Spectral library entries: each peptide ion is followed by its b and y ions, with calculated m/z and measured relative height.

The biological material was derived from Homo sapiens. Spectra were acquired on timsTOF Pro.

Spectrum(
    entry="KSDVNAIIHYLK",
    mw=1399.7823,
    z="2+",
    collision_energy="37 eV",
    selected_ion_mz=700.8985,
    peak_list=[(216.134, 573, "b2"), (260.197, 725, "y2"), (331.161, 427, "b3"), (423.260, 1000, "y3"), (430.230, 947, "b4"), (544.273, 382, "b5"), (560.319, 580, "y4"), (615.310, 328, "b6"), (673.403, 672, "y5"), (728.394, 366, "b7"), (786.487, 336, "y6"), (841.478, 733, "b8"), (857.524, 527, "y7"), (971.567, 305, "y8"), (978.537, 183, "b9"), (1070.636, 626, "y9"), (1141.600, 534, "b10"), (1185.663, 76, "y10"), (1254.684, 84, "b11"), (1272.695, 298, "y11")]
)

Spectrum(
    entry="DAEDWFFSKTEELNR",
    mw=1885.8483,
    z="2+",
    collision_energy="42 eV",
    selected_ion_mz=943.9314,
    peak_list=[(316.114, 507, "b3"), (402.246, 388, "y3"), (431.141, 672, "b4"), (531.289, 343, "y4"), (617.220, 1000, "b5"), (761.379, 776, "y6"), (764.289, 627, "b6"), (889.474, 567, "y7"), (911.357, 358, "b7"), (976.506, 149, "y8"), (1123.574, 179, "y9"), (1270.643, 627, "y10")]
)

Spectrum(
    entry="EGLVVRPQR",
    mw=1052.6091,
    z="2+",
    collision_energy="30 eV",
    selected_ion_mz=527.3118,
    peak_list=[(300.155, 310, "b3"), (303.178, 168, "y2"), (399.224, 458, "b4"), (400.230, 1000, "y3"), (498.292, 148, "b5"), (556.331, 161, "y4"), (654.393, 452, "b6"), (655.400, 181, "y5"), (751.446, 252, "b7"), (754.468, 277, "y6"), (867.552, 503, "y7"), (879.505, 445, "b8"), (924.574, 303, "y8")]
)

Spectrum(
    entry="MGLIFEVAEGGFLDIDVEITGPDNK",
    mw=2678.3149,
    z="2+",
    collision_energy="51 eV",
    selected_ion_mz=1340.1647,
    peak_list=[(415.237, 900, "b4"), (473.235, 983, "y4"), (530.257, 550, "y5"), (631.305, 1000, "y6"), (691.348, 1000, "b6"), (744.389, 467, "y7"), (790.417, 450, "b7"), (861.454, 183, "b8"), (873.431, 350, "y8"), (972.500, 867, "y9"), (990.496, 433, "b9"), (1047.518, 700, "b10"), (1200.611, 183, "y11")]
)

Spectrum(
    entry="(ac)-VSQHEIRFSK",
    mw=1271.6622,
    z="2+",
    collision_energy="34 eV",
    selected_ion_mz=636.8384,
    peak_list=[(229.118, 833, "b2"), (357.177, 488, "b3"), (494.236, 1000, "b4"), (537.314, 464, "y4"), (736.362, 298, "b6"), (779.441, 940, "y6"), (916.500, 238, "y7"), (1126.564, 786, "b9")]
)

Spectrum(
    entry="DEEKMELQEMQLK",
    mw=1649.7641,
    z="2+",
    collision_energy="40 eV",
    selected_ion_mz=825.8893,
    peak_list=[(260.197, 1000, "y2"), (374.119, 712, "b3"), (388.255, 775, "y3"), (502.214, 725, "b4"), (519.296, 913, "y4"), (633.255, 125, "b5"), (648.339, 475, "y5"), (762.297, 888, "b6"), (776.397, 475, "y6"), (875.382, 763, "b7"), (889.481, 275, "y7"), (1018.524, 162, "y8")]
)

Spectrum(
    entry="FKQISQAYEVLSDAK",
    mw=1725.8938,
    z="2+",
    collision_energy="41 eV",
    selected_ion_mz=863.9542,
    peak_list=[(218.150, 717, "y2"), (276.171, 833, "b2"), (333.177, 174, "y3"), (404.229, 1000, "b3"), (420.209, 761, "y4"), (517.313, 457, "b4"), (533.293, 500, "y5"), (604.345, 493, "b5"), (632.361, 232, "y6"), (732.404, 580, "b6"), (761.404, 268, "y7"), (803.441, 391, "b7"), (924.467, 275, "y8"), (966.504, 80, "b8"), (995.504, 312, "y9"), (1095.547, 72, "b9"), (1123.563, 181, "y10"), (1194.615, 152, "b10"), (1210.595, 297, "y11"), (1307.699, 188, "b11"), (1323.679, 290, "y12"), (1451.738, 196, "y13")]
)

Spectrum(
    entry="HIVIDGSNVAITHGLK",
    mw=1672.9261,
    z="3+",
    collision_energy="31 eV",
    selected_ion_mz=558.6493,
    peak_list=[(251.150, 319, "b2"), (317.218, 833, "y3"), (350.219, 167, "b3"), (454.277, 583, "y4"), (463.303, 889, "b4"), (468.251, 542, "b9^2"), (555.325, 347, "y5"), (578.330, 1000, "b5"), (635.351, 153, "b6"), (668.409, 500, "y6"), (679.365, 292, "b13^2"), (722.383, 597, "b7"), (739.446, 750, "y7"), (836.426, 458, "b8"), (1006.532, 319, "b10")]
)

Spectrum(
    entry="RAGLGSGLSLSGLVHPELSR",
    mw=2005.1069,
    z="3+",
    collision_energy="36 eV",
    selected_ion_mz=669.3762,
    peak_list=[(262.151, 68, "y2"), (301.169, 123, "y5^2"), (356.709, 151, "b8^2"), (369.698, 184, "y6^2"), (375.235, 130, "y3"), (398.251, 198, "b4"), (400.225, 221, "b9^2"), (419.233, 79, "y7^2"), (455.272, 101, "b5"), (456.767, 44, "b10^2"), (475.775, 42, "y8^2"), (500.283, 143, "b11^2"), (504.278, 107, "y4"), (504.285, 142, "y9^2"), (528.793, 165, "b12^2"), (542.305, 112, "b6"), (547.801, 200, "y10^2"), (585.336, 42, "b13^2"), (599.326, 178, "b7"), (601.330, 1000, "y5"), (604.343, 97, "y11^2"), (634.870, 90, "b14^2"), (647.859, 22, "y12^2"), (703.399, 132, "b15^2"), (704.401, 53, "y13^2"), (712.410, 59, "b8"), (738.389, 450, "y6"), (799.442, 158, "b9"), (804.939, 94, "y16^2"), (816.447, 46, "b17^2"), (837.458, 125, "y7"), (861.481, 50, "y17^2"), (912.526, 68, "b10"), (916.505, 40, "b19^2"), (925.510, 85, "y19^2"), (950.542, 40, "y8"), (999.558, 57, "b11"), (1007.563, 18, "y9"), (1056.580, 88, "b12"), (1094.595, 96, "y10"), (1169.664, 85, "b13"), (1207.679, 24, "y11"), (1268.732, 129, "b14")]
)

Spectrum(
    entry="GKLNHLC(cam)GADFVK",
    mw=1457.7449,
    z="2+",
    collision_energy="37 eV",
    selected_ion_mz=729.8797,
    peak_list=[(246.181, 559, "y2"), (299.208, 1000, "b3"), (393.250, 412, "y3"), (413.251, 245, "b4"), (508.277, 98, "y4"), (550.310, 569, "b5"), (636.335, 225, "y6"), (663.394, 676, "b6"), (796.366, 569, "y7"), (823.424, 255, "b7"), (880.446, 520, "b8"), (909.450, 363, "y8"), (951.483, 471, "b9"), (1046.509, 206, "y9"), (1066.510, 618, "b10"), (1160.552, 294, "y10"), (1213.578, 520, "b11"), (1312.647, 127, "b12")]
)

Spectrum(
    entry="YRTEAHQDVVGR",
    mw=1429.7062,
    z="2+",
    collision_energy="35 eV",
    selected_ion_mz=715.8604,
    peak_list=[(232.140, 296, "y2"), (320.172, 753, "b2"), (430.277, 827, "y4"), (545.304, 321, "y5"), (550.262, 580, "b4"), (621.299, 1000, "b5"), (673.363, 469, "y6"), (758.358, 259, "b6"), (810.422, 370, "y7"), (881.459, 432, "y8"), (1001.444, 457, "b8"), (1111.549, 321, "y10")]
)